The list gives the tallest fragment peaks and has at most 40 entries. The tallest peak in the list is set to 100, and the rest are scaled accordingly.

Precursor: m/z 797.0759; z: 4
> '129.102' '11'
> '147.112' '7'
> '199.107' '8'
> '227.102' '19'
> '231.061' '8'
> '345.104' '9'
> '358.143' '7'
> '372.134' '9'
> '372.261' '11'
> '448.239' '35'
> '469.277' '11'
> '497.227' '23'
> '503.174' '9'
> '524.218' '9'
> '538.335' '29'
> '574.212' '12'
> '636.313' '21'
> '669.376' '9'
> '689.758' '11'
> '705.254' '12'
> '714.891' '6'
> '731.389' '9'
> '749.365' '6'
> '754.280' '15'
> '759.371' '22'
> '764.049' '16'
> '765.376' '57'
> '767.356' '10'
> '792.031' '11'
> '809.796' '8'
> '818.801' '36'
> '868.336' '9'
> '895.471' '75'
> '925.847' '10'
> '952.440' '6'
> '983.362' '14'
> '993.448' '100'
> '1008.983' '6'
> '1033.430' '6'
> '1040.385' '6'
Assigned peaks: y1 at 147.112 | y3 at 372.261 | y5 at 636.313 | y6 at 767.356 | y8 at 993.448 | y8^2+ at 497.227 | b3 at 372.134 | b4 at 503.174 | b5 at 574.212 | b6 at 705.254 | b9 at 1033.430 | b12^2+ at 689.758 | b13^2+ at 754.280 | b14^2+ at 818.801 | b15^2+ at 868.336 | b16^2+ at 925.847 | b17^2+ at 983.362 | b18^2+ at 1040.385 | y1-H2O at 129.102 | y5-H3PO4 at 538.335 | y6-H3PO4 at 669.376 | y8-H3PO4 at 895.471 | y8-H3PO4^2+ at 448.239 | b14-H2O^2+ at 809.796 | int PE-CO at 199.107 | int PE at 227.102 | int DD at 231.061 | int DDN at 345.104 | int PEM at 358.143
ID: C(+57.02)PNMAMKEADDDEEVDDNIPEMPS(+79.97)PKK 0.98
Precursor mass error: -0.0 ppm; Share of listed intensity explained: 77%; Bonds covered: 17 of 26; Organism: Homo sapiens; Neutral mass: 3184.274 Da; Stretches of unproven order: C1-N3, K7-A9, P20-E21, P23-S24, P25-K26

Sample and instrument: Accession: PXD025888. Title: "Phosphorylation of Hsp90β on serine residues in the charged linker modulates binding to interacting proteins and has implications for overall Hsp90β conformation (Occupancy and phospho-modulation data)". The sample was prepared from Homo sapiens. MS/MS acquired on Orbitrap Fusion.